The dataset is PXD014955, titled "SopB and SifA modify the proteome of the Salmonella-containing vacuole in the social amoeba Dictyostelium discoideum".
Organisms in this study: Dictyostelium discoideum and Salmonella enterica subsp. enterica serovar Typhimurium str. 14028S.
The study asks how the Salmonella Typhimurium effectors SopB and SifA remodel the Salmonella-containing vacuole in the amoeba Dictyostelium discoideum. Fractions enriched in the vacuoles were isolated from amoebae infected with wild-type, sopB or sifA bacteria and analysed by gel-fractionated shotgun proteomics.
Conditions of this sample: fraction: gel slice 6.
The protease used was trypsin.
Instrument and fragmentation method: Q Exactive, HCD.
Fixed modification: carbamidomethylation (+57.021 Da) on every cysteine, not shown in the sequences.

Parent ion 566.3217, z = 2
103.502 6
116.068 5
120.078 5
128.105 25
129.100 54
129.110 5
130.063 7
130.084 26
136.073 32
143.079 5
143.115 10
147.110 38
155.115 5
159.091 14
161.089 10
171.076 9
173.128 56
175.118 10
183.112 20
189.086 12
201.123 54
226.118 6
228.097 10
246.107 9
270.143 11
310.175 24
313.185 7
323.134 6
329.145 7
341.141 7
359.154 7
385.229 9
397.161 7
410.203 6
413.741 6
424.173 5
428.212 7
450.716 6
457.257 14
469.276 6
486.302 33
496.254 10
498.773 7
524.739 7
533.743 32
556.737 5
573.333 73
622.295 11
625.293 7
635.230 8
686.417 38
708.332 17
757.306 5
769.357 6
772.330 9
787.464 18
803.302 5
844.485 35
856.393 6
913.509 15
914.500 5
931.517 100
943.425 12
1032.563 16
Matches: {"VTSGTISPITR": 0.99}
Chemical formula: C48H86N14O17
Share of listed intensity explained: 54%
Backbone bonds with an ion: 8 of 10
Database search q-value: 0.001
Protein: Aminomethyltransferase, mitochondrial (gcvT, Q54DD3)
Species: Dictyostelium discoideum
Observed mass: 1130.629 Da
Residues whose order the peaks leave open: P8-T10
Assigned peaks:
171.076 int(TS-H2O)
173.128 a2
175.118 y1
183.112 b2-H2O
189.086 int(TS)
201.123 b2
228.097 int(TSG-H2O)
246.107 int(TSG)
270.143 b3-H2O
385.229 y7-H2O 2+
413.741 y8-H2O 2+
428.212 b5-H2O
457.257 y9-H2O 2+
469.276 y4-NH3
486.302 y4
573.333 y5
686.417 y6
787.464 y7
844.485 y8
913.509 y9-H2O
931.517 y9
1032.563 y10